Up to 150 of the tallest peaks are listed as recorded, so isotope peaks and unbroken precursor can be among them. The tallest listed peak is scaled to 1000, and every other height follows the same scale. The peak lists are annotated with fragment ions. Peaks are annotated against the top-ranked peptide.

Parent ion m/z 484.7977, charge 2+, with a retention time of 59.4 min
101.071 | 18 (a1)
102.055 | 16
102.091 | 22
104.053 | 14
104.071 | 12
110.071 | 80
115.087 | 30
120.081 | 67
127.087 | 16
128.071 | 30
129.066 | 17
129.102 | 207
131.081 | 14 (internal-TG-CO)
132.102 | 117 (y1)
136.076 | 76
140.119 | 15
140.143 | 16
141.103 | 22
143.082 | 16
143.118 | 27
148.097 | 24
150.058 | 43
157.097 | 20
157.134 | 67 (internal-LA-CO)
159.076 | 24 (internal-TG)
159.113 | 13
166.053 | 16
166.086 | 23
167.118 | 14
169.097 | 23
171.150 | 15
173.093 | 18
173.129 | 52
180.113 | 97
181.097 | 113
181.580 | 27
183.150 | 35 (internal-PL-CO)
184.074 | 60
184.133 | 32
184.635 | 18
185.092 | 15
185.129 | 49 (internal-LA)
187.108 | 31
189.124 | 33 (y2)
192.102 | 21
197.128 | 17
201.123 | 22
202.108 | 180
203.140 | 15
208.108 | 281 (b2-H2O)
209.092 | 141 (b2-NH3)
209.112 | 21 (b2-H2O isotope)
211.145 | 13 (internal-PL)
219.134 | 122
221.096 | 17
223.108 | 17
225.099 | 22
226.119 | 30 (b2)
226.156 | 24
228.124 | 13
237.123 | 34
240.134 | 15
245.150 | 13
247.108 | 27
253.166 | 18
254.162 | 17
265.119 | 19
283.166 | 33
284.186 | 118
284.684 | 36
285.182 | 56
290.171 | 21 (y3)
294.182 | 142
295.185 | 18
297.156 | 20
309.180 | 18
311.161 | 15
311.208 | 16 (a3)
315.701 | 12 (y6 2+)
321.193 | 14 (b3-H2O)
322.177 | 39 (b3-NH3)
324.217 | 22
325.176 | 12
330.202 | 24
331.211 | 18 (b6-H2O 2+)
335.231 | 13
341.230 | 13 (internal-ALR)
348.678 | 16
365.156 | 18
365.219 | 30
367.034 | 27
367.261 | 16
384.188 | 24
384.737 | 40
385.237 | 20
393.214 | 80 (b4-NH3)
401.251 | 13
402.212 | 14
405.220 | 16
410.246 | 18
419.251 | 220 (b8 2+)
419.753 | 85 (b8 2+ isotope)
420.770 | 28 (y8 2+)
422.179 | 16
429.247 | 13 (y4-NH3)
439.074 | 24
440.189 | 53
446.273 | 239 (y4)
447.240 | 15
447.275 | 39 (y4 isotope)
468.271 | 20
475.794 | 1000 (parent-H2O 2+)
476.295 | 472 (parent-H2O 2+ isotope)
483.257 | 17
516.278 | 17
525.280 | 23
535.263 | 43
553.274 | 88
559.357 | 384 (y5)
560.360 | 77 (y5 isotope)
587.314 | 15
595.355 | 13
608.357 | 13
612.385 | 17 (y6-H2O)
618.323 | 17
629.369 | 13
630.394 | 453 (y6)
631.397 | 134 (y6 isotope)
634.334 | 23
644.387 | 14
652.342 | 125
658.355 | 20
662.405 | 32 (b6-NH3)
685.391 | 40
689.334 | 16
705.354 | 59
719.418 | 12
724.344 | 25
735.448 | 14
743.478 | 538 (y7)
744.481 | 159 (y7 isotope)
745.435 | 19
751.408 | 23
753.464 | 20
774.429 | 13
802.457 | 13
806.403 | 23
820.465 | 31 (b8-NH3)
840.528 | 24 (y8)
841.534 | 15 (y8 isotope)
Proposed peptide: QPLALRTGL
Conf.: 99%
Mods: none; Formula: C43H77N13O12; Calculated mass: 967.5815 Da; Precursor error: -0.6 ppm; Backbone bonds with an ion: 8 of 8; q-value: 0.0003; Protein: Lysoplasmalogenase TMEM86A (TMEM86A, Q8N2M4); Taxon: Homo sapiens; Observed mass: 967.581 Da

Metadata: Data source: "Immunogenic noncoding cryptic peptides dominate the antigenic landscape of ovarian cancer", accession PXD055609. Origin (species): Homo sapiens. The study asks whether HLA class I presents immunogenic cryptic peptides from noncoding genomic regions in ovarian cancer. HLA-I immunopeptidomics combined with RNA sequencing was applied to five metastatic ovarian tumors, and prioritized cryptic peptides were tested for stimulation of autologous CD8+ T cells. Conditions of this sample: clinical group: metastatic ovarian cancer; extract: HLA class I immunopeptidome. Enzyme: none (no digestion step). The instrument was Orbitrap Eclipse, and the fragmentation method was HCD.